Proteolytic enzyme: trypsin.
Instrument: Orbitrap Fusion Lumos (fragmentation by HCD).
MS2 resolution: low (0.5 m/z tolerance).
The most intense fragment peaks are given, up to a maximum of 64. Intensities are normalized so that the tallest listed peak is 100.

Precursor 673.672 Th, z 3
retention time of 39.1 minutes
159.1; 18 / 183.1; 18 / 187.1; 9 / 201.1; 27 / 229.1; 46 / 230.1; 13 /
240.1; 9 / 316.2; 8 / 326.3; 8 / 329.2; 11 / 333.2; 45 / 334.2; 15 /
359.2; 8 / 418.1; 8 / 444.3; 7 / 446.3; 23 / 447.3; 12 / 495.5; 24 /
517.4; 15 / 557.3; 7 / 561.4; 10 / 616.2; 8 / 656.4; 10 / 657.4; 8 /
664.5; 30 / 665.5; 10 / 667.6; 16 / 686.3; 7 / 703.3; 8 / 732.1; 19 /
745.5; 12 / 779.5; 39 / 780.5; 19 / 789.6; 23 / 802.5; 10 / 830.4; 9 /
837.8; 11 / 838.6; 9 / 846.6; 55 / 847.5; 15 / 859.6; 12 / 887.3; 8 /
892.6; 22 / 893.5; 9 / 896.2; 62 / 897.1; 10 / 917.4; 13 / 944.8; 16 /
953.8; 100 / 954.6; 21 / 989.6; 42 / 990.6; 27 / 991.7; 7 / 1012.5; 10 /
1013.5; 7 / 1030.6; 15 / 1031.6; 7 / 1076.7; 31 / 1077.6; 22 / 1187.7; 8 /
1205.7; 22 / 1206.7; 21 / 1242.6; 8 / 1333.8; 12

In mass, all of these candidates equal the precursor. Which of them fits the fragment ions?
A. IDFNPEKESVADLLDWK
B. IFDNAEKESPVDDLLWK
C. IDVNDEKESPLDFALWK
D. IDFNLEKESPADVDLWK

C, i.e. IDVNDEKESPLDFALWK. b and y ions that find a matching peak: 7 for A, 9 for B, 21 for C and 12 for D.

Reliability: very strong
Peak labels: y2 at 333.2; y3 at 446.3; y4 at 517.4; y5 at 664.5; y6 at 779.5; y7 at 892.6; y8 at 989.6; y8++ at 495.5; y9 at 1076.7; y10 at 1205.7; y11 at 1333.8; y11++ at 667.6; y12++ at 732.1; y13++ at 789.6; y14++ at 846.6; y15++ at 896.2; y16++ at 953.8; b2 at 229.1; b5 at 557.3; b6 at 686.3; b9 at 1030.6; y2-NH3 at 316.2; y10-H2O at 1187.7; b9-H2O at 1012.5; a2 at 201.1; W immonium at 159.1; y5 isotope at 665.5; y6 isotope at 780.5; y7 isotope at 893.5; y8 isotope at 990.6; b9 isotope at 1031.6; y9 isotope at 1077.6; y10 isotope at 1206.7